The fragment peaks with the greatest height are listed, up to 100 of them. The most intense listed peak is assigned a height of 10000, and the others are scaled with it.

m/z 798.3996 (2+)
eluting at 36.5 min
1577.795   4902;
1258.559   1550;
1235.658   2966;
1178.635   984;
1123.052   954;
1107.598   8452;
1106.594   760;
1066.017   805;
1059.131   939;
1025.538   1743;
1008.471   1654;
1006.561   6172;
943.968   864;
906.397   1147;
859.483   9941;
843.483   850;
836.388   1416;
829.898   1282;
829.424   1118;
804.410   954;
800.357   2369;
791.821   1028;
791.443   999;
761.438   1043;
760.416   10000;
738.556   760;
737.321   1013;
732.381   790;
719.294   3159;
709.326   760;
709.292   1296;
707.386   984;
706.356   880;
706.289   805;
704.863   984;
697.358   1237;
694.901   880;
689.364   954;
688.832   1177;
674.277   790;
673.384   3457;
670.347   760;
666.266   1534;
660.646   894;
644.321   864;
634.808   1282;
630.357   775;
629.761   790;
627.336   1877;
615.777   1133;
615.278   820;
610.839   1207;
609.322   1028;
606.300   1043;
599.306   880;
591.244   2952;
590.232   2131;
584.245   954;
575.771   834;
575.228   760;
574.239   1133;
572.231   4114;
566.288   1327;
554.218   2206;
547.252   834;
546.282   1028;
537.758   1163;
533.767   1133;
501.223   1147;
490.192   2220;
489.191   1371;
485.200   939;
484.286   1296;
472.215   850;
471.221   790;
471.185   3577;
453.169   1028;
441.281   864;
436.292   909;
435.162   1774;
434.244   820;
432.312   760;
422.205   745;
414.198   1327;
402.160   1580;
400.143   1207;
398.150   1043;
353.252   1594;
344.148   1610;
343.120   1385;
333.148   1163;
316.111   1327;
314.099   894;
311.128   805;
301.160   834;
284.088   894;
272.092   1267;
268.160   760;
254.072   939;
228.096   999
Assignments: b4-H2O = 343.12; b5-H2O = 400.14; b6-H2O = 471.19; b6 = 489.19; b7-H2O = 572.23; y13-H2O++ = 609.32; y7 = 673.38; b8-H2O = 719.29; y8 = 760.42; y9 = 859.48; y11 = 1107.60; y12 = 1178.64; y13 = 1235.66
Best candidate: DSSAGATFVSGADAVIK
Estimated confidence: high, 99%
Formula: C68H110N18O26; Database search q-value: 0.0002; Source protein: S-layer protein (rsaA, P35828); Residues: 990-1006; Organism: Caulobacter vibrioides; Precursor neutral mass: 1594.785 Da; Cleavage: one end was not made by the enzyme; Order not fixed by the main ion series: D1-A4, T7-F8, G11-K17

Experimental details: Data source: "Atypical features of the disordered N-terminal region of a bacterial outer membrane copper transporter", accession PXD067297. The biological source of the sample is Caulobacter vibrioides NA1000. Recorded for this sample: strain: NA1000; medium: PYE. Protease used: trypsin. These spectra were measured on timsTOF Pro.